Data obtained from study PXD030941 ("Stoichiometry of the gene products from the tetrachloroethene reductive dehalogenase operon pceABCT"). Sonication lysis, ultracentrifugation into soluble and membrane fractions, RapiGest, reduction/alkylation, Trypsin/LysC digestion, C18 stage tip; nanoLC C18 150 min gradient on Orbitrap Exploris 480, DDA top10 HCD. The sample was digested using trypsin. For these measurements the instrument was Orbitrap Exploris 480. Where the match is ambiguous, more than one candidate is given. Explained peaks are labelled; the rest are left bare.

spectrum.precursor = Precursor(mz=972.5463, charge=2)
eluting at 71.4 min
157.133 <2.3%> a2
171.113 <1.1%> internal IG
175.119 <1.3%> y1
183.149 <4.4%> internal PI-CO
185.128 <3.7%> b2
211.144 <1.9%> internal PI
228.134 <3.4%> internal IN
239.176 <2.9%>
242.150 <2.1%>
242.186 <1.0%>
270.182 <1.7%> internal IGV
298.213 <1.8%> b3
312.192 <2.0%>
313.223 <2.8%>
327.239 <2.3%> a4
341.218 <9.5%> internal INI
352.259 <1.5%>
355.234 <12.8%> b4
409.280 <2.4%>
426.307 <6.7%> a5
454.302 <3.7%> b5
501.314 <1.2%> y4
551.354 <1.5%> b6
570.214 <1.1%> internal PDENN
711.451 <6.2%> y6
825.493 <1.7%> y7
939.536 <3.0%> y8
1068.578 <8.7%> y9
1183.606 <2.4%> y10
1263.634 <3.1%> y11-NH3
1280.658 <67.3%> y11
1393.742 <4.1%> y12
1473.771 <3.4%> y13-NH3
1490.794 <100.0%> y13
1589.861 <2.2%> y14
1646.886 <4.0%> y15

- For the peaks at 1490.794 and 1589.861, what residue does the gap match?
  The match is valine (V): gap 99.067, residue mass 99.068.

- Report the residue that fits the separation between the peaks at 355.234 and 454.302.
  It works out to 99.068, which fits valine (V) (residue mass 99.068).

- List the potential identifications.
  ALIGVPIPDENNPINIVR
Probability correct: 0.99
Lower-ranked matches: n/a

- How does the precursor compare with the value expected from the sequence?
  Referenced to the computed m/z of 972.5493, the error is -3.1 ppm.

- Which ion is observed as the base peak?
  The m/z 1490.794 peak is y13, meaning the last 13 residues (PIPDENNPINIVR), charge 1+.

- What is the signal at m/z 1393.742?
  Assignment for m/z 1393.742: y12, i.e. the last 12 residues (IPDENNPINIVR), charge 1+.